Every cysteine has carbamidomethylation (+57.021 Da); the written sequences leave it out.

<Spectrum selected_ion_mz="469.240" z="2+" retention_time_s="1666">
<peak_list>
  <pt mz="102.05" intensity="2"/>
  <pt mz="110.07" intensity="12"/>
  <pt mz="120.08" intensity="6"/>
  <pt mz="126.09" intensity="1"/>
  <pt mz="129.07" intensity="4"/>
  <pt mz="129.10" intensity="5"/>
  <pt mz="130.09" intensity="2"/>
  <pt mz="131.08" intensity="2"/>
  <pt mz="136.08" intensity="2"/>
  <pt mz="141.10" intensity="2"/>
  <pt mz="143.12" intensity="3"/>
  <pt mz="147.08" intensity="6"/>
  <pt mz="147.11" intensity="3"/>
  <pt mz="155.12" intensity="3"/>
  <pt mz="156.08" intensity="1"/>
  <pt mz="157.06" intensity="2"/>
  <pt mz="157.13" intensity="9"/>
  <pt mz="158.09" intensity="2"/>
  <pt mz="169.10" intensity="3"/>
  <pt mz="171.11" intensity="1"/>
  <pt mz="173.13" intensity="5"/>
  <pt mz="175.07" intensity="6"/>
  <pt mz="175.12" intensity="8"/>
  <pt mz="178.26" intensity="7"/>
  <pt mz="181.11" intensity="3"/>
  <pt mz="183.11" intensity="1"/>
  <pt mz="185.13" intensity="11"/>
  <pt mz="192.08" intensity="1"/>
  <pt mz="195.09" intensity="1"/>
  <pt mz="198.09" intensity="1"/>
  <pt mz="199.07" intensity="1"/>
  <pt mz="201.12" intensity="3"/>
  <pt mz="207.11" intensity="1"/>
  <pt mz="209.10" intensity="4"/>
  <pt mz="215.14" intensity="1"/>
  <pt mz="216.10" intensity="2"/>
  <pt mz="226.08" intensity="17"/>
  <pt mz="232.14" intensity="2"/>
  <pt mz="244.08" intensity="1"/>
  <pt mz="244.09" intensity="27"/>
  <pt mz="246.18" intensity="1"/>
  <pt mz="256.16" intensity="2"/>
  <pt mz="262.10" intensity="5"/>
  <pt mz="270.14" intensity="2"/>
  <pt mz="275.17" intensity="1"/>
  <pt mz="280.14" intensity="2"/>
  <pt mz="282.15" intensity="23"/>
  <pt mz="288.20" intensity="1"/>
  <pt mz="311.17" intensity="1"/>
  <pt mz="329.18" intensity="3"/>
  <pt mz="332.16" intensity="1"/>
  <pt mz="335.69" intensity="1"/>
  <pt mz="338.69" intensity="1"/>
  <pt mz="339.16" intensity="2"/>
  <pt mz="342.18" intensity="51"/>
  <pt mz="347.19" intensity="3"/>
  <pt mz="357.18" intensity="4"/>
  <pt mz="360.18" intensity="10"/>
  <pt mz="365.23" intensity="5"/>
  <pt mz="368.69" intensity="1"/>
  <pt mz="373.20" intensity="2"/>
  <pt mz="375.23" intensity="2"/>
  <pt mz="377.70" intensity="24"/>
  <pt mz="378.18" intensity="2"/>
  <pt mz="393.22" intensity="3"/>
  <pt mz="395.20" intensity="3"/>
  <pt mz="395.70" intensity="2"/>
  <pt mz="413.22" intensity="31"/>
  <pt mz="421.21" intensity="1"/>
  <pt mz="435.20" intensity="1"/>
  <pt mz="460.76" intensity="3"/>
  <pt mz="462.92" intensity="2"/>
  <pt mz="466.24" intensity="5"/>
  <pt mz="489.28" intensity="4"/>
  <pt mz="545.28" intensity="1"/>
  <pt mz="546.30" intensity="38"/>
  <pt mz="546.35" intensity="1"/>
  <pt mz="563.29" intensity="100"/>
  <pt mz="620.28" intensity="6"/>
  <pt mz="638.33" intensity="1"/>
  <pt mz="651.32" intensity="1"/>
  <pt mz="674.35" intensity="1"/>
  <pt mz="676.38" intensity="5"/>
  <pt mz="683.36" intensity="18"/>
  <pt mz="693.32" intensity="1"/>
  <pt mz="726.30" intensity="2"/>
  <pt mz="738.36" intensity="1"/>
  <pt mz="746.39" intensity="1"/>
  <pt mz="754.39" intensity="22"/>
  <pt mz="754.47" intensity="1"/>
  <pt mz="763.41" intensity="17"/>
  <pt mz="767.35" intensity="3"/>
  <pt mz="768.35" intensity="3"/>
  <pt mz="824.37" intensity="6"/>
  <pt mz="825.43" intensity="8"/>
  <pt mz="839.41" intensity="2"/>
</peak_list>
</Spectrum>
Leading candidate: SSSLPAYGR 99%
Modifications: none
Molecular formula: C40H64N12O14
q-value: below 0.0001
Assigned peaks:
ion	m/z
y5	563.29
b3-H2O	244.09
y5 2+	282.15
y7	763.41
y1	175.12
a2	147.08
b2	175.07
y6	676.38
y4	466.24
b3	262.10
b4-H2O	357.18
y3	395.20
imm(Y)	136.08
b2-H2O	157.06
y2	232.14
y3-NH3	378.18
y7-H2O 2+	373.20
y1-NH3	158.09
int(PAY)	332.16
y6 2+	338.69

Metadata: Sample conditions: organism: Papio (baboon). For digestion, trypsin was used. Measured on Orbitrap Fusion Lumos (HCD).